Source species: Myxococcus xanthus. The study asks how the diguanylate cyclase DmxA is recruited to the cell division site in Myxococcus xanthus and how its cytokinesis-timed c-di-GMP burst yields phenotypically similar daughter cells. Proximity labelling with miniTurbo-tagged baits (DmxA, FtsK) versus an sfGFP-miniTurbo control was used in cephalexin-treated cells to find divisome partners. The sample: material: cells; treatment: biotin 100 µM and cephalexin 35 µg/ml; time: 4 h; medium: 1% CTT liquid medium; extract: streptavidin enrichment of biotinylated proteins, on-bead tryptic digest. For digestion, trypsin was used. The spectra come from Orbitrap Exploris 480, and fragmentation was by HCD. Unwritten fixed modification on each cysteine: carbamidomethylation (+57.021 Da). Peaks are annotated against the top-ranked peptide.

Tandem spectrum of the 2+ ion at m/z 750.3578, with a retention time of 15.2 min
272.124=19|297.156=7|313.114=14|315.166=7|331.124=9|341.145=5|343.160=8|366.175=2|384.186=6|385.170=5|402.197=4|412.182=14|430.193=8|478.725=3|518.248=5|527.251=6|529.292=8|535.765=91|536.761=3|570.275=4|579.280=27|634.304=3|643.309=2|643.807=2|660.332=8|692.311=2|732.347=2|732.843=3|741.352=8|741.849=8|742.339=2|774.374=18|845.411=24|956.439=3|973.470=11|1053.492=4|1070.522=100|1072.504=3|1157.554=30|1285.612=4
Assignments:
y2 +K[+226.0776]R	529.292
y3 +M	660.332
y4 +N	774.374
y5 +A	845.411
y6 +Q	973.470
y7 +P	1070.522
y7++	535.765
y8 +S	1157.554
y8++	579.280
y10 +GA	1285.612
y10++	643.309
b3 +VDG	272.124
b4 +A	343.160
b5 +S	430.193
b6 +P	527.251
y6-NH3	956.439
y6-NH3++	478.725
y7-NH3	1053.492
y8-H2O++	570.275
y10-H2O++	634.304
y11-NH3++	692.311
b5-H2O	412.182
a4	315.166
a5	402.197
parent-H2O++	741.352
parent-NH3++	741.849
internal PQA	297.156
internal DGAS	331.124
internal ASPQ	384.186
y10++ M+1	643.807
Candidates, best first: {"VDGASPQANMK[+226.0776]R": 0.90}
Mass error: -0.7 ppm
Organism: Myxococcus xanthus
Observed mass: 1498.701 Da
Residues whose order the peaks leave open: V1-D2, K11-R12